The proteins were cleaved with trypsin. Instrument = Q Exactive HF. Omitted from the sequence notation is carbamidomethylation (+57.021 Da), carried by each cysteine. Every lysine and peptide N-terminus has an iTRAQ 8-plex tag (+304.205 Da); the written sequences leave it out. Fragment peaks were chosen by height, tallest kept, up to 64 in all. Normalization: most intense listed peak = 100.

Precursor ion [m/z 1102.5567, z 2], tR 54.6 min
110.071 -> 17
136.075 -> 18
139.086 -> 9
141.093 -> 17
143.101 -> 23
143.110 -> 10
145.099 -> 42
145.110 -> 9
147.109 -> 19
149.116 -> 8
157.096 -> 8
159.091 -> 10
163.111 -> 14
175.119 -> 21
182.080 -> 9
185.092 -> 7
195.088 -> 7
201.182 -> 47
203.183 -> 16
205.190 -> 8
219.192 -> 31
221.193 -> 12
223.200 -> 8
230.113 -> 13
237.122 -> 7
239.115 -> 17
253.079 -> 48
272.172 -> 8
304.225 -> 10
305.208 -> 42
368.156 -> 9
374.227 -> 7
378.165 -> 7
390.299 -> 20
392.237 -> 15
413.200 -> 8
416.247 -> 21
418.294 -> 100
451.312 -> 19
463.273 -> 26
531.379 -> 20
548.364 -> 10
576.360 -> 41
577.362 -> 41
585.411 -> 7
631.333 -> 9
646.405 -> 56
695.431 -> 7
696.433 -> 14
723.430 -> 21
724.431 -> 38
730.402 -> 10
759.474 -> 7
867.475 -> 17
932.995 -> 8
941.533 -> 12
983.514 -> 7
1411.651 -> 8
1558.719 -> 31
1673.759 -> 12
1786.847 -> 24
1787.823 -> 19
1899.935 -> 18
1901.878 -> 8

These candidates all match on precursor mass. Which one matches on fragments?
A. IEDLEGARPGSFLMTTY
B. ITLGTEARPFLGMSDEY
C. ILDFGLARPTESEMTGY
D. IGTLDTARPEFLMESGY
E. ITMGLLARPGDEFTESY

Pick C, ILDFGLARPTESEMTGY.

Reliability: 99%
Interpreted peaks: 182.080 y1, 1411.651 y13, 1558.719 y14, 1673.759 y15, 1786.847 y16, 418.294 b1, 531.379 b2, 646.405 b3, 867.475 b13++, 932.995 b14++, 983.514 b15++, 390.299 a1, 136.075 imm Y